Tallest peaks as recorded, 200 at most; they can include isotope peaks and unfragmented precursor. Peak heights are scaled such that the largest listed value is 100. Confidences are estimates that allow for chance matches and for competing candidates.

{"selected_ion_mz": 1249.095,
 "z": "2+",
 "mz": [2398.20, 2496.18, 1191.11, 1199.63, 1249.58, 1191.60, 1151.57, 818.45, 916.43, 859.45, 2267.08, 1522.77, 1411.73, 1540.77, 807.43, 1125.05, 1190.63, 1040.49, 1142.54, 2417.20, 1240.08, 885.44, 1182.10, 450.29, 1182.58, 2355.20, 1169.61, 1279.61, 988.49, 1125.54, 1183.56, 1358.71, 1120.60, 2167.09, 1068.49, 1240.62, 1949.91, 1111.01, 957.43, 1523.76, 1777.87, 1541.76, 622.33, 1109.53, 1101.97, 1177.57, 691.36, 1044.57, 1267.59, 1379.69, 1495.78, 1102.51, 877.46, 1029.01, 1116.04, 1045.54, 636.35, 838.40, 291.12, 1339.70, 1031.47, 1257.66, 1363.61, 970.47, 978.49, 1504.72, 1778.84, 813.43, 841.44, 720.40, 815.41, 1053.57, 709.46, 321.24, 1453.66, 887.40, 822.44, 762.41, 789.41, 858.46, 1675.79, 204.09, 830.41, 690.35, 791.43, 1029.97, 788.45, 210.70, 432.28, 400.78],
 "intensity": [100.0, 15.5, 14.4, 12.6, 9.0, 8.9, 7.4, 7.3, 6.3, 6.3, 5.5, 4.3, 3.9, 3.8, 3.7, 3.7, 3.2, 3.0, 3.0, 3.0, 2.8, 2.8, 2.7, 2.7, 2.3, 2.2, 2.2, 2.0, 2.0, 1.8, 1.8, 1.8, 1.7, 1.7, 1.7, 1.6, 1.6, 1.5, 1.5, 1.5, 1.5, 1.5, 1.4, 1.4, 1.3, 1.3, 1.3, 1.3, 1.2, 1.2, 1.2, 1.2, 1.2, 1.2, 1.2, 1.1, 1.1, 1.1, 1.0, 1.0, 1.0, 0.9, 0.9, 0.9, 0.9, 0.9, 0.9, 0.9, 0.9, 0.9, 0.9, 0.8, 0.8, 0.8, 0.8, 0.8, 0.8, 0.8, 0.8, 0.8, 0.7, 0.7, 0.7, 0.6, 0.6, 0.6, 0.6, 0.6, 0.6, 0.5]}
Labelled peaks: 321.24 (y3 +GIK[Label:2H(4)]), 450.29 (y4 +E), 622.33 (y6 +GD), 957.43 (y9 +PAS[Phospho]), 1142.54 (b11), 1279.61 (b12 +H), 1411.73 (b13 +K[Label:2H(4)]), 1540.77 (b14 +E), 432.28 (y4-H2O), 691.36 (y7-H3PO4), 859.45 (y9-H3PO4), 988.49 (y10-H3PO4), 1358.71 (y13-H3PO4), 1495.78 (y14-H3PO4), 978.49 (y19-H3PO4 2+), 1029.01 (y20-H3PO4 2+), 1522.77 (b14-H2O), 1777.87 (b17-H3PO4), 1949.91 (b19-H3PO4), 1125.05 (b22-H3PO4 2+), 1240.08 (parent-H2O 2+)
Proposed peptide: LTQTSGQSTHTHK[Label:2H(4)]EPAS[Phospho]GDEGIK[Label:2H(4)]
Posterior probability: 0.99
Modified residues: a SILAC label on K13, phosphorylation on S17 and a SILAC label on K23 | Formula: C99H154[2H]8N31O42P | Calculated monoisotopic mass: 2496.1733 Da | Intensity explained: 15% | Backbone bonds with an ion: 7 of 22 | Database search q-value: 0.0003 | Species: Homo sapiens | Measured neutral mass: 2496.175 Da | Order not shown by the fragments: L1-T11, P15-S17, G18-D19, G21-K23

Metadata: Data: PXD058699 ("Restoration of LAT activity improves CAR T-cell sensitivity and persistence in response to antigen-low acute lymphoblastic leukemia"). Organism: Homo sapiens. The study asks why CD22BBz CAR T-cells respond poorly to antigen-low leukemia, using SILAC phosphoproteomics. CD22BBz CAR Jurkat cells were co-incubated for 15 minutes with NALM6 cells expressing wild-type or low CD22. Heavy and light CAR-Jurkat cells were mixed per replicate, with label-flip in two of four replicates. Proteins were cut into peptides with trypsin. The instrument used was Q Exactive HF-X. Multiply charged fragments may be listed at their singly charged m/z, since the data were charge-deconvoluted.